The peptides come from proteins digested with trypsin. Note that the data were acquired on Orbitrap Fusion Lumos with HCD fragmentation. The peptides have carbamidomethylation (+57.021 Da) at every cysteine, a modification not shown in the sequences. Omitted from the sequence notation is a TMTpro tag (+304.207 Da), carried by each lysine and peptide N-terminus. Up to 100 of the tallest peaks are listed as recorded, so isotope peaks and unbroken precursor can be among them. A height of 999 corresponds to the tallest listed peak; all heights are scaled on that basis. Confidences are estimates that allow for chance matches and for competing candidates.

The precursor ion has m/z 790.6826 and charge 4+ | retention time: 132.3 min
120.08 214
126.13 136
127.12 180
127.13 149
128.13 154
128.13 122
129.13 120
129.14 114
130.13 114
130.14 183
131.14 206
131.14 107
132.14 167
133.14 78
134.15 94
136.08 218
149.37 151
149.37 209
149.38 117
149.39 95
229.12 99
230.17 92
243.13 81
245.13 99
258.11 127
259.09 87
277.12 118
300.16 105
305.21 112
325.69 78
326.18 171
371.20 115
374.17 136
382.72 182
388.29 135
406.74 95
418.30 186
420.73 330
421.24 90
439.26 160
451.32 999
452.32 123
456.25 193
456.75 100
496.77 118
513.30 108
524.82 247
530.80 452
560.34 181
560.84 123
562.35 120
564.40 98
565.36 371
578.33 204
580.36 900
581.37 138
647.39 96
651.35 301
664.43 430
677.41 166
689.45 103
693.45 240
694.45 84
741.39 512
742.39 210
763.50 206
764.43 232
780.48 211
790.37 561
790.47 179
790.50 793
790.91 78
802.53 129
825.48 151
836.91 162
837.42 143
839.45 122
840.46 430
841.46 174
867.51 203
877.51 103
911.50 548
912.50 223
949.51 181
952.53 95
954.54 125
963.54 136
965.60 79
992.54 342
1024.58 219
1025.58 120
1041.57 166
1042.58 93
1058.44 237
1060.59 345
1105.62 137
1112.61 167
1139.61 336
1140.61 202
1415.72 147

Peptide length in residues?
23 amino acid residues.

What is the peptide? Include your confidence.
  M[+15.9949]AQLLDLSVDESEAFLSNLVVNK (prob. 99%)

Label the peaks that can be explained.
451.32 y1
565.36 y2
664.43 y3
763.50 y4
651.35 b3
764.43 b4
877.51 b5
992.54 b6
1105.62 b7
120.08 immonium F
305.21 whole tag
126.13 reporter ion
127.12 reporter ion
127.13 reporter ion
128.13 reporter ion
128.13 reporter ion
129.13 reporter ion
129.14 reporter ion
130.13 reporter ion
130.14 reporter ion
131.14 reporter ion
131.14 reporter ion
132.14 reporter ion
133.14 reporter ion
134.15 reporter ion
452.32 y1 M+1
Another precursor seems to contribute: LCYVALDFEQEMATAASSSSLEK/4 at m/z 790.40, with b2 578.33, y2 580.36, y3 693.45, b3 741.39, y4 780.48, b4 840.46, y5 867.51, b5 911.50, y6 954.54, b6 1024.58, y7 1041.57, y8 1112.61, b7 1139.61, b9 1415.72